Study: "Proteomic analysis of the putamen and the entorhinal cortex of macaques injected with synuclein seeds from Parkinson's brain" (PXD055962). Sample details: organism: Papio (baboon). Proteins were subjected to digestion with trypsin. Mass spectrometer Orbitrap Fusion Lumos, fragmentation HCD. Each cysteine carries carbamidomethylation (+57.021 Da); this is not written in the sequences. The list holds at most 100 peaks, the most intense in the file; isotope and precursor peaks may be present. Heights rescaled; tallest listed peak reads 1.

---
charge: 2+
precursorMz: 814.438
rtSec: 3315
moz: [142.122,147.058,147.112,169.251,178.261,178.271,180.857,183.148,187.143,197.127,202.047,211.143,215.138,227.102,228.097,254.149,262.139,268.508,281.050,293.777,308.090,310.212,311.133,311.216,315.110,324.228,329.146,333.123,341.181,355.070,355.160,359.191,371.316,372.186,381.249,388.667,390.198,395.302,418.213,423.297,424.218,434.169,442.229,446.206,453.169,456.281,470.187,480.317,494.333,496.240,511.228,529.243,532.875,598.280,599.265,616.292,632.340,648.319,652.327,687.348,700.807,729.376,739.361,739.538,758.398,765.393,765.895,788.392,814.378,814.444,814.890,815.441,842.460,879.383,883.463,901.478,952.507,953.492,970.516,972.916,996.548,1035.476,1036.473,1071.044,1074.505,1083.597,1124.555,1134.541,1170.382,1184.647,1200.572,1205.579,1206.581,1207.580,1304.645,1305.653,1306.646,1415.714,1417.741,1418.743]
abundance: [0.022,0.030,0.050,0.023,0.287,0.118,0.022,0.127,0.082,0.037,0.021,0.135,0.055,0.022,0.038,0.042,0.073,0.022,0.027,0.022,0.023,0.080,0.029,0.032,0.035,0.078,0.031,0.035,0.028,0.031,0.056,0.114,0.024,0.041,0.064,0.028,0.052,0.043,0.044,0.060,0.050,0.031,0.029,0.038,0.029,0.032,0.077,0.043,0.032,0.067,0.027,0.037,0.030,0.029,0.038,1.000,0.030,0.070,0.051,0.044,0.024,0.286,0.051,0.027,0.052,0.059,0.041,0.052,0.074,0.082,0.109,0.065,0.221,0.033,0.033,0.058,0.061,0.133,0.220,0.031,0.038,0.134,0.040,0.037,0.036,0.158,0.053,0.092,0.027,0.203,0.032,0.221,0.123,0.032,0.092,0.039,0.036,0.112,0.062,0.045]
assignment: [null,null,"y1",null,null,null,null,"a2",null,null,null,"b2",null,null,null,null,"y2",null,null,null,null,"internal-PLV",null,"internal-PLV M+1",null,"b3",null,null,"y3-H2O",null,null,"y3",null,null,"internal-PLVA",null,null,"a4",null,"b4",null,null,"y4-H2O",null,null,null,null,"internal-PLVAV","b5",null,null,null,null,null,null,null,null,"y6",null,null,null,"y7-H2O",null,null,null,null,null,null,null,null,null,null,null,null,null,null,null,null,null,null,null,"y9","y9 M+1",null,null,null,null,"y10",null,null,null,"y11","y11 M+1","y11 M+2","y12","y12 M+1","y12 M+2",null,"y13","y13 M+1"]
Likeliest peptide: LPLVAVCQVTSTPDK
Certainty: 99%
Modified residues: only the fixed ones | Elemental formula: C71H122N18O23S | Calculated mass: 1626.8651 Da | Share of listed intensity explained: 31% | Backbone bonds with an ion: 9 of 14 | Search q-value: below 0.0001 | Protein: Deaminated glutathione amidase (NIT1, A0A096N0T0) | Observed mass: 1626.861 Da